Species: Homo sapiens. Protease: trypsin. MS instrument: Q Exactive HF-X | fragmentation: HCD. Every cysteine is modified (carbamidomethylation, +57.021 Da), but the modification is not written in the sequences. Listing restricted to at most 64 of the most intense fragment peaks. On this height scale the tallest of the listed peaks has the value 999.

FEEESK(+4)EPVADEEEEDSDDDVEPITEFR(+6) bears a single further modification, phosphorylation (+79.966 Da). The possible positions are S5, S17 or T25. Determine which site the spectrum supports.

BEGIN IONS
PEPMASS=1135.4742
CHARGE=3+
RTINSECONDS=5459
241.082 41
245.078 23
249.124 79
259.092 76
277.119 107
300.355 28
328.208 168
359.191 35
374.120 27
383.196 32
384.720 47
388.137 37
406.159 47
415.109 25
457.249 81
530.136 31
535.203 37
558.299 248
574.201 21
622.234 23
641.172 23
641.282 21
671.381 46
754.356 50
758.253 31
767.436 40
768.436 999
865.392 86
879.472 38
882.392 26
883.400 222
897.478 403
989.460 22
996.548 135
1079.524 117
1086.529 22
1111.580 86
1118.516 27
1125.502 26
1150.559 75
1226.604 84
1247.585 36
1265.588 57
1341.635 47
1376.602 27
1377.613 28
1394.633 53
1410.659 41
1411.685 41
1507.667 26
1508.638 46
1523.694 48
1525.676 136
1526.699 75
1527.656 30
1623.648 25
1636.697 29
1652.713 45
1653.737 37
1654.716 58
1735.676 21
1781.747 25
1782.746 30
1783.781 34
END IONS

Modification site S17, peptide FEEESK(+4)EPVADEEEEDS(ph)DDDVEPITEFR(+6). Localization to S17 is in line with y4 at 558.299, y6 at 768.436 and y7 at 897.478; localization to T25 is not. The ion evidence from b7 at 883.400, b9 at 1079.524 and b10 at 1150.559 matches a modified S17 and not a modification on S5.

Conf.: secure
Assignments: y2 (328.208), y3 (457.249), y4 (558.299), y5 (671.381), y6 (768.436), y6^2 (384.720), y7 (897.478), y8 (996.548), y9 (1111.580), y10 (1226.604), y11 (1341.635), y12 (1508.638), y13 (1623.648), b2 (277.119), b3 (406.159), b4 (535.203), b5 (622.234), b6 (754.356), b7 (883.400), b9 (1079.524), b10 (1150.559), b11 (1265.588), b12 (1394.633), b13 (1523.694), b14 (1652.713), b15 (1781.747), y7-H2O (879.472), y12-H3PO4 (1410.659), y13-H3PO4 (1525.676), y14-H3PO4 (1654.716), y14-NH3 (1735.676), y15-H3PO4 (1783.781), b7-H2O (865.392), b11-H2O (1247.585), b12-H2O (1376.602), b12-NH3 (1377.613), a2 (249.124), int EE-H2O (241.082), int DE (245.078), int EE (259.092), int DEE (374.120), int PVAD (383.196), int EEE (388.137), int PVADEE (641.282), b15 isotope (1782.746)